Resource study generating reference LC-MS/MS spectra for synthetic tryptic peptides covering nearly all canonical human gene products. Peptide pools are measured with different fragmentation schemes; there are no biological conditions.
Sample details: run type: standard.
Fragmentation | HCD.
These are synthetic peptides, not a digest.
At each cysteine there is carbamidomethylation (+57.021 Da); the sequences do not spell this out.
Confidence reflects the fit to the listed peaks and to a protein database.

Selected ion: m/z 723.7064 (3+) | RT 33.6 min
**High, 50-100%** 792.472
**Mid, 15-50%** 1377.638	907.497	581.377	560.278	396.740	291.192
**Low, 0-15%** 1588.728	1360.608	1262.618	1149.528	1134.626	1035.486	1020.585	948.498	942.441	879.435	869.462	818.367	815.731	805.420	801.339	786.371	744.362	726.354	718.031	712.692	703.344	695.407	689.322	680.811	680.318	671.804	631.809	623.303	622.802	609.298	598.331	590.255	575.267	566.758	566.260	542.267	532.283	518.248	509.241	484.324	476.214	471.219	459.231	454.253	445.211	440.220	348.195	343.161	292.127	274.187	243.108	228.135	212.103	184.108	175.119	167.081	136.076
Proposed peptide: SRSQTPSYQNLDPNPPIVR [99%]
PTMs: none
Calculated mass: 2168.0974 Da
Precursor mass error: -0.0 ppm
Share of listed intensity explained: 90%
Measured neutral mass: 2168.097 Da
Interpreted peaks: 136.076 immonium Y | 175.119 y1 | 184.108 internal PN-CO | 212.103 internal PN | 228.135 internal NL | 243.108 internal QN | 274.187 y2 | 291.192 y5²⁺ | 292.127 internal YQ | 343.161 internal NLD | 396.740 y7²⁺ | 445.211 b8-H2O²⁺ | 454.253 y8²⁺ | 459.231 b4 | 471.219 internal QNLD | 476.214 internal PSYQ | 484.324 y4 | 509.241 b9-H2O²⁺ | 518.248 b9²⁺ | 532.283 a5 | 542.267 b5-H2O | 560.278 b5 | 566.260 b10-H2O²⁺ | 566.758 b10-NH3²⁺ | 575.267 b10²⁺ | 581.377 y5 | 590.255 internal PSYQN | 622.802 b11-H2O²⁺ | 623.303 b11-H2O²⁺+i | 631.809 b11²⁺ | 680.318 b12-H2O²⁺ | 680.811 b12-NH3²⁺ | 689.322 b12²⁺ | 703.344 internal PSYQNL | 718.031 parent-NH3³⁺ | 726.354 b7-H2O | 744.362 b7 | 792.472 y7 | 805.420 y14²⁺ | 907.497 y8 | 1020.585 y9 | 1035.486 b9 | 1134.626 y10 | 1149.528 b10 | 1262.618 b11 | 1360.608 b12-NH3 | 1377.638 b12 | 1588.728 b14